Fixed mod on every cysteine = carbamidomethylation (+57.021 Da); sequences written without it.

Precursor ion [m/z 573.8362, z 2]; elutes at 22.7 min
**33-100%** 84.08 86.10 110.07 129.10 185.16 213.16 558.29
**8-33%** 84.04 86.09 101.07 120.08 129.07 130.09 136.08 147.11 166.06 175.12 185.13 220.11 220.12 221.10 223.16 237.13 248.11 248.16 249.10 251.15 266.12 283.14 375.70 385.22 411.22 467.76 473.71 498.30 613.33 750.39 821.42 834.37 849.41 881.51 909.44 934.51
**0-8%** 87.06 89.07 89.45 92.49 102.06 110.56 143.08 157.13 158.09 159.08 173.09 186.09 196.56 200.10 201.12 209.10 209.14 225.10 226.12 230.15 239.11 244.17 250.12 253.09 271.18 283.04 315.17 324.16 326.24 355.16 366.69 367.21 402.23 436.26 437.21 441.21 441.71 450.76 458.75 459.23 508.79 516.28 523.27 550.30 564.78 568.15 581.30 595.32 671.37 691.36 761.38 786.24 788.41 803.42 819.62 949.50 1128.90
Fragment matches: 147.11 = y(1) +K | 248.16 = y(2) +T | 385.22 = y(3) +H | 498.30 = y(4) +I | 613.33 = y(5) +D | 750.39 = y(6) +H | 375.70 = y(6)²⁺ | 821.42 = y(7) +A | 411.22 = y(7)²⁺ | 934.51 = y(8) +I | 467.76 = y(8)²⁺ | 213.16 = b(2) +IV | 326.24 = b(3) +I | 129.10 = y(1)-H2O | 130.09 = y(1)-NH3 | 230.15 = y(2)-H2O | 367.21 = y(3)-H2O | 595.32 = y(5)-H2O | 366.69 = y(6)-H2O²⁺ | 803.42 = y(7)-H2O | 458.75 = y(8)-H2O²⁺ | 185.16 = a(2) | 157.13 = internal IA-CO | 185.13 = internal IA | 209.10 = internal AH | 221.10 = internal HT-H2O | 223.16 = internal IH-CO | 225.10 = internal HD-CO | 239.11 = internal HT | 251.15 = internal IH | 253.09 = internal HD | 437.21 = internal IAHD | 84.08 = imm K-NH3 | 86.10 = imm L/I | 110.07 = imm H
Proposed sequence: IVIAHDIHTK (99%)
Molecular formula: C52H87N15O14; Theoretical neutral mass: 1145.6557 Da; Error: +1.9 ppm; Matched intensity: 54%; Taxon: Sparus aurata; Precursor neutral mass: 1145.658 Da; Order not fixed by the main ion series: I1-V2

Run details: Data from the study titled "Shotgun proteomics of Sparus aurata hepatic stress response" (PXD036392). Species: Sparus aurata. Recorded for this sample: material: liver; trial: net handling; time: 45 days. Enzyme used for proteolysis: trypsin. MS/MS acquired on Q Exactive.